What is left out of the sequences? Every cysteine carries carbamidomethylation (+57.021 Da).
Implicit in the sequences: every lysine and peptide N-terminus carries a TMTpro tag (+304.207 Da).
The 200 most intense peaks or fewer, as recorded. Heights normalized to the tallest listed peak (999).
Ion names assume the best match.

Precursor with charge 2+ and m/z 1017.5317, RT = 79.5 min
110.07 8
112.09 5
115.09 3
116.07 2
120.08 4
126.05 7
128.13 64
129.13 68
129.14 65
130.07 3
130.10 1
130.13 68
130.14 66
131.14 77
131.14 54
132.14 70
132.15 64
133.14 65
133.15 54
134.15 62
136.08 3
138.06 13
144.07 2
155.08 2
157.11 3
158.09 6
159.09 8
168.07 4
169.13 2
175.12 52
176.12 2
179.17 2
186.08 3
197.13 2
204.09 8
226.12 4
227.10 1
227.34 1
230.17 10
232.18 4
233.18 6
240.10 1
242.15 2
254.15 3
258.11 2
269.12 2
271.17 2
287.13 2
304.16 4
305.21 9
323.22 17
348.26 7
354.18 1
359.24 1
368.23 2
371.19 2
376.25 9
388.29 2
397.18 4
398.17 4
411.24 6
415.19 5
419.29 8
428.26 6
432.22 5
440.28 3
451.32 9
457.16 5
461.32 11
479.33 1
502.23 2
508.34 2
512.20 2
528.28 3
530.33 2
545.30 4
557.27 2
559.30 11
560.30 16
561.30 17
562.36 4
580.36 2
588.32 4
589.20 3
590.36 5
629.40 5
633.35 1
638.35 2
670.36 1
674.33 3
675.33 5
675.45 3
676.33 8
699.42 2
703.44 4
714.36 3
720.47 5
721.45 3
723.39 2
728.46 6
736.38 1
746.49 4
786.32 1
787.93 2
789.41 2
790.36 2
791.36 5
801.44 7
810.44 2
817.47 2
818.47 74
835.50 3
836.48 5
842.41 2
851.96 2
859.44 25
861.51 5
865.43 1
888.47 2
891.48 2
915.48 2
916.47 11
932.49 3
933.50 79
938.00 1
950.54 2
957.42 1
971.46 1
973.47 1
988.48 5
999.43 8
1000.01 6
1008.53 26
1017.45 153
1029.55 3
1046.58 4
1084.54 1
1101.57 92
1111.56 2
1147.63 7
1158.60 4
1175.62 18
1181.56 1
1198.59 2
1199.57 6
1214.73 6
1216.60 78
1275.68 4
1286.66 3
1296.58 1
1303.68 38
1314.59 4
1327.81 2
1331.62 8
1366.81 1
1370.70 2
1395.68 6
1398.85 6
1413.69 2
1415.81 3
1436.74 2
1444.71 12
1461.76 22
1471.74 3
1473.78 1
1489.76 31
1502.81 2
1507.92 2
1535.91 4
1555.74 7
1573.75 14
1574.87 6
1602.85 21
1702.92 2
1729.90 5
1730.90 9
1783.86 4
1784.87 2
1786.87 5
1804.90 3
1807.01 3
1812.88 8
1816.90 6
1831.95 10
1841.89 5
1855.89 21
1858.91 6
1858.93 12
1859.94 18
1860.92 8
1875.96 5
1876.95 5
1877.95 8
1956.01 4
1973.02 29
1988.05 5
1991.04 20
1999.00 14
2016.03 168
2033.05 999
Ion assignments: 112.09 = R-NH3 immonium; 128.13 = reporter; 129.13 = reporter; 129.14 = reporter; 130.13 = reporter; 130.14 = reporter; 131.14 = reporter; 131.14 = reporter; 132.14 = reporter; 132.15 = reporter; 133.14 = reporter; 133.15 = reporter; 134.15 = reporter; 157.11 = y1-H2O; 158.09 = y1-NH3; 159.09 = W immonium; 175.12 = y1; 176.12 = y1 M+1; 287.13 = y2-NH3; 304.16 = y2; 305.21 = whole tag; 415.19 = y3-NH3; 432.22 = y3; 461.32 = b1; 528.28 = y4-NH3; 545.30 = y4; 557.27 = int LEQW; 562.36 = a2; 588.32 = b7 2+; 590.36 = b2; 675.45 = a3; 703.44 = b3; 714.36 = y5-NH3; 736.38 = b9-H2O 2+; 801.44 = b4-NH3; 818.47 = b4; 842.41 = y6-NH3; 859.44 = y6; 915.48 = b5-H2O; 916.47 = b5-NH3; 933.50 = b5; 971.46 = y7-NH3; 988.48 = y7; 1008.53 = p-H2O 2+; 1029.55 = b6-NH3; 1046.58 = b6; 1084.54 = y8-NH3; 1101.57 = y8; 1147.63 = a7; 1158.60 = b7-NH3; 1175.62 = b7; 1198.59 = y9-H2O; 1199.57 = y9-NH3; 1216.60 = y9; 1275.68 = a8; 1286.66 = b8-NH3; 1303.68 = b8; 1314.59 = y10-NH3; 1331.62 = y10; 1444.71 = y11; 1461.76 = a9; 1471.74 = b9-H2O; 1489.76 = b9; 1555.74 = y12-H2O; 1573.75 = y12; 1602.85 = b10; 1730.90 = b11; 1831.95 = a12; 1859.94 = b12
Peptide call: RELDDLEQWIQER
Chance of being right: 99%
Mods: only the fixed ones
Formula: C82[13C]7H141N23[15N]2O29
Calculated mass: 2033.0503 Da
Share of listed intensity explained: 45%
Bonds covered: 12 of 12
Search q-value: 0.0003
Taxon: Rattus norvegicus
Residues the ladder does not order: none

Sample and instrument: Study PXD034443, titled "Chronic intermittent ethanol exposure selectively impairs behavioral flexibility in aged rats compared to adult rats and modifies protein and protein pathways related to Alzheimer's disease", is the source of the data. Organism of origin: Rattus norvegicus. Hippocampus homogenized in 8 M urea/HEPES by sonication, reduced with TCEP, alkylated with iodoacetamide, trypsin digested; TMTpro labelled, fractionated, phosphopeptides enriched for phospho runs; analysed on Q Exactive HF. Sample details: material: hippocampus; time: aged (70 weeks old at start); tmt mix: ethanol gavage and water gavage rats; fraction: 15. Cleavage enzyme: trypsin. MS/MS acquired on Q Exactive HF.